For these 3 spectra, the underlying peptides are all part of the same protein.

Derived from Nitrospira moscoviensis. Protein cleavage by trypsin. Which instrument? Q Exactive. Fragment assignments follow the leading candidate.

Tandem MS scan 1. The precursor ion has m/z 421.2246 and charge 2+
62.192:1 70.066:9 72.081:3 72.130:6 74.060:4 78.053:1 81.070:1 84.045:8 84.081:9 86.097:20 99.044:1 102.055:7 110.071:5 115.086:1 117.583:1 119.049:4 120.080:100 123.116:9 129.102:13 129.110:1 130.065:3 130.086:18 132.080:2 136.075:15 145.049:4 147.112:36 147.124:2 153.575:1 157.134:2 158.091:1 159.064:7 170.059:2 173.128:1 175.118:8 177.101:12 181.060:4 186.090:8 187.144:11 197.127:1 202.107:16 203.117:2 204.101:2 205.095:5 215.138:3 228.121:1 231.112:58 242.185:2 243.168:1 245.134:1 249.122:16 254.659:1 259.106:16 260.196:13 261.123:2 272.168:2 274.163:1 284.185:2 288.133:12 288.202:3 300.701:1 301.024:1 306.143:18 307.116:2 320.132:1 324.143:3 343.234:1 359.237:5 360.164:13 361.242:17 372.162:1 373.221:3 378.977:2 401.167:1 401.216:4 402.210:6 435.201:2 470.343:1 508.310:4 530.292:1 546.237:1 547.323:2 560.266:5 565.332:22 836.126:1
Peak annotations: 147.112 (y1 +K), 260.196 (y2 +I), 361.242 (y3 +T), 508.310 (y4 +F), 254.659 (y4^2), 565.332 (y5 +G), 129.102 (y1-H2O), 130.086 (y1-NH3), 242.185 (y2-H2O), 243.168 (y2-NH3), 343.234 (y3-H2O), 547.323 (y5-H2O), 274.163 (y5-H2O^2), 259.106 (b2-H2O), 102.055 (a1), 249.122 (a2), 306.143 (a3), 177.101 (FG-CO internal), 187.144 (TI-CO internal), 197.127 (TI-H2O internal), 205.095 (FG internal), 215.138 (TI internal), 74.060 (immonium T), 84.045 (immonium E-H2O), 84.081 (immonium K-NH3), 86.097 (immonium L/I), 120.080 (immonium F)
Hits:
* EFGFTIK, almost certain, 99%

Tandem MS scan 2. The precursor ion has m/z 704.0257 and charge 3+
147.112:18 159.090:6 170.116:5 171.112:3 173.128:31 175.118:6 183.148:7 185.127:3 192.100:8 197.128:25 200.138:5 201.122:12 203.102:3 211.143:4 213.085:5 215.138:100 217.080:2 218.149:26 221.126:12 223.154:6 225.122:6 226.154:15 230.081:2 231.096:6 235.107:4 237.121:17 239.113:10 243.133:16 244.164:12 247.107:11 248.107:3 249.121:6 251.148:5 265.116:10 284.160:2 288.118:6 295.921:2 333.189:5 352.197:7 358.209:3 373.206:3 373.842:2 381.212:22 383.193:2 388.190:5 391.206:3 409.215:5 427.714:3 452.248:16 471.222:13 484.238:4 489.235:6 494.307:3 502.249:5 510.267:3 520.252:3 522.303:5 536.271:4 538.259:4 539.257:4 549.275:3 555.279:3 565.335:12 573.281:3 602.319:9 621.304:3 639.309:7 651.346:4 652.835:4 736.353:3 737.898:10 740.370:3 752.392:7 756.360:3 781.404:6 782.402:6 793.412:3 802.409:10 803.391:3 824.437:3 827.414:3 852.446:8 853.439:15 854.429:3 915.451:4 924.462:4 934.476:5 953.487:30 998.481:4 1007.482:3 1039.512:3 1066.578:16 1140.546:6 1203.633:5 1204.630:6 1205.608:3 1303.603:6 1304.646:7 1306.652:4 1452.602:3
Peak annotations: 147.112 (y1 +K), 218.149 (y2 +A), 381.212 (y3 +Y), 452.248 (y4 +A), 565.335 (y5 +I), 781.404 (y7 +TD), 391.206 (y7^2), 852.446 (y8 +A), 953.487 (y9 +T), 1066.578 (y10 +I), 1203.633 (y11 +H), 602.319 (y11^2), 652.835 (y12^2 +T), 737.898 (y14^2 +GI), 802.409 (y15^2 +E), 934.476 (y17^2 +YT), 243.133 (b2 +EI), 200.138 (y2-H2O), 201.122 (y2-NH3), 793.412 (y15-H2O^2), 225.122 (b2-H2O), 388.190 (b3-H2O), 489.235 (b4-H2O), 215.138 (a2), 171.112 (GI internal), 185.127 (IA internal), 203.102 (TE-CO internal), 213.085 (TE-H2O internal), 217.080 (TD internal), 223.154 (HI-CO internal), 231.096 (TE internal), 235.107 (AY internal), 237.121 (YT-CO internal), 239.113 (TH internal), 247.107 (YT-H2O internal), 251.148 (HI internal), 265.116 (YT internal), 288.118 (TEG internal), 352.197 (ITH internal), 409.215 (GITH internal), 1204.630 (y11 iso1)
Hits:
* EIYTEGITHITATDIAYAK, almost certain, 99%

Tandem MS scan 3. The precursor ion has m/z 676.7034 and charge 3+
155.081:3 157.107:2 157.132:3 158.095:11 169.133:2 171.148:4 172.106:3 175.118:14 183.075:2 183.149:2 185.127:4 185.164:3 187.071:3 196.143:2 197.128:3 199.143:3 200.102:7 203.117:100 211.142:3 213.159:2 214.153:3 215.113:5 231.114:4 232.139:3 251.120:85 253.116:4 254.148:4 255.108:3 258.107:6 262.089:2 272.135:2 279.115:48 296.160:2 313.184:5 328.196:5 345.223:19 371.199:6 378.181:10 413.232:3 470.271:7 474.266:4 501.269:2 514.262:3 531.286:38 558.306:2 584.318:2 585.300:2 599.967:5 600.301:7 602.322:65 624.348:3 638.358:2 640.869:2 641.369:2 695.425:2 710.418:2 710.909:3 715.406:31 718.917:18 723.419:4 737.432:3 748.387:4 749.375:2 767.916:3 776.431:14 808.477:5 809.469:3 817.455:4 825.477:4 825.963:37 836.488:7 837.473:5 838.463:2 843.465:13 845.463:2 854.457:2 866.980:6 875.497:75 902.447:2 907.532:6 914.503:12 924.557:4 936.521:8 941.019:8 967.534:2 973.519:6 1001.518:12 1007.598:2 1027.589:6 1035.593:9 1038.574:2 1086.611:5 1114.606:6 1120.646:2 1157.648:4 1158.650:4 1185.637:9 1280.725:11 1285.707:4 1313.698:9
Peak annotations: 175.118 (y1 +R), 232.139 (y2 +G), 345.223 (y3 +L), 474.266 (y4 +E), 531.286 (y5 +G), 602.322 (y6 +A), 715.406 (y7 +I), 843.465 (y8 +Q), 914.503 (y9 +A), 1027.589 (y10 +L), 1280.725 (y13 +PGV), 640.869 (y13^2), 718.917 (y14^2 +R), 776.431 (y15^2 +D), 825.963 (y16^2 +V), 875.497 (y17^2 +V), 941.019 (y18^2 +M), 279.115 (b2 +FM), 378.181 (b3 +V), 902.447 (b8), 1001.518 (b9 +V), 1114.606 (b10 +L), 1185.637 (b11 +A), 1313.698 (b12 +Q), 157.107 (y1-H2O), 215.113 (y2-NH3), 328.196 (y3-NH3), 514.262 (y5-NH3), 584.318 (y6-H2O), 585.300 (y6-NH3), 413.232 (y8-H2O^2), 767.916 (y15-NH3^2), 817.455 (y16-NH3^2), 866.980 (y17-NH3^2), 251.120 (a2), 973.519 (a9), 1086.611 (a10), 1157.648 (a11), 1285.707 (a12), 155.081 (PG internal), 157.132 (LA-CO internal), 171.148 (VV-CO internal), 172.106 (AQ-CO internal), 185.127 (LA internal), 185.164 (VL-CO internal), 187.071 (GE internal), 199.143 (VV internal), 200.102 (AQ internal), 213.159 (VL internal), 231.114 (MV internal), 254.148 (PGV internal), 258.107 (AGE internal), 272.135 (DR internal), 313.184 (LAQ internal), 470.271 (VVDR internal), 641.369 (y13^2 iso1), 1158.650 (a11 iso1)
Hits:
* FMVVDRPGVLAQIAGELGR, almost certain, 99%

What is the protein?
Homoserine dehydrogenase (hom, A0A0K2GJN8).

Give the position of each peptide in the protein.
EIYTEGITHITATDIAYAK (223-241), EFGFTIK (242-248), FMVVDRPGVLAQIAGELGR (359-377).

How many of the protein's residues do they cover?
10% of the sequence (45 out of 437 residues).